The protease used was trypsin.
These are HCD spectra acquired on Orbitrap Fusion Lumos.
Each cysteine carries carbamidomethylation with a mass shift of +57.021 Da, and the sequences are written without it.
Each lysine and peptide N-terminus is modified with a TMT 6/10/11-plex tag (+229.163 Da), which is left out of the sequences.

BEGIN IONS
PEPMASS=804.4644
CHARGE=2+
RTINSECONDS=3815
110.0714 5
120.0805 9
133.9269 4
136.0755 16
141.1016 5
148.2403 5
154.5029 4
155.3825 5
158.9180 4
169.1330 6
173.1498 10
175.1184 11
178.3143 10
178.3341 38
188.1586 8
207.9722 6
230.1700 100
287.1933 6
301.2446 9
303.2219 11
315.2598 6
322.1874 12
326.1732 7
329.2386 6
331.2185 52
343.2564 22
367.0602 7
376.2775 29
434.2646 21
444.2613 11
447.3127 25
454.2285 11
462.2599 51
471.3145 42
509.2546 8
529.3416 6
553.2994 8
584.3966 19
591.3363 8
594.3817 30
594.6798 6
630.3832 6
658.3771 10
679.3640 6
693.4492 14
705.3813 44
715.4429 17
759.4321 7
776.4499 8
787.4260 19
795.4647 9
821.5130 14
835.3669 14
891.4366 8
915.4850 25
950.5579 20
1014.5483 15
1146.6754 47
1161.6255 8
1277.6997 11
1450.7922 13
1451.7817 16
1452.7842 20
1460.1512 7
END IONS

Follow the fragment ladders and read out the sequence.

Since the precursor at m/z 804.4644 has charge 2+, its neutral mass is 1606.914 Da.

With water plus a proton (19.018) as the starting point, the y ladder from the C-terminus reads:
y1 376.2775: +357.2597 = K(+229.16)
y2 447.3127: +71.0352 = A
y3 594.3817: +147.0690 = F
y4 693.4492: +99.0675 = V
y5 821.5130: +128.0638 = Q
y6 950.5579: +129.0449 = E
y8 1146.6754: +196.1175 = a gap that fits P + V (order open)
y9 1277.6997: +131.0243 = M
Subtracting the last y ion from MH+: 330.22 = T with the terminal +229.16

The b series goes from the N-terminus, and its starting value is a proton (1.007):
b1 331.2185: +330.2112 = T with the terminal +229.16
b2 462.2599: +131.0414 = M
b4 658.3771: +196.1172 = a gap that fits P + V (order open)
b5 787.4260: +129.0489 = E
b6 915.4850: +128.0590 = Q
b7 1014.5483: +99.0633 = V
b8 1161.6255: +147.0772 = F
What is left from the last b ion to MH+ less water: 428.29 = a gap that fits A + K(+229.16) (order open)

These steps get as far as TM<196.1172>EQVFAK, leaving the gaps open.

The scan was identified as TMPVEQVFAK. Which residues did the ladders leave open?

196.1172: PV, 196.121 by calculation
Calculated mass 1606.916 Da; observed 1606.914 Da.

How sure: very strong
Matched peaks: [(376.2775, "y1"), (447.3127, "y2"), (594.3817, "y3"), (693.4492, "y4"), (821.5130, "y5"), (950.5579, "y6"), (1146.6754, "y8"), (1277.6997, "y9"), (331.2185, "b1"), (462.2599, "b2"), (658.3771, "b4"), (787.4260, "b5"), (915.4850, "b6"), (1014.5483, "b7"), (1161.6255, "b8"), (303.2219, "a1"), (434.2646, "a2"), (630.3832, "a4"), (759.4321, "a5"), (795.4647, "prec-H2O++"), (326.1732, "internal-PVE"), (454.2285, "internal-PVEQ"), (553.2994, "internal-PVEQV"), (120.0805, "imm(F)"), (230.1700, "whole tag")]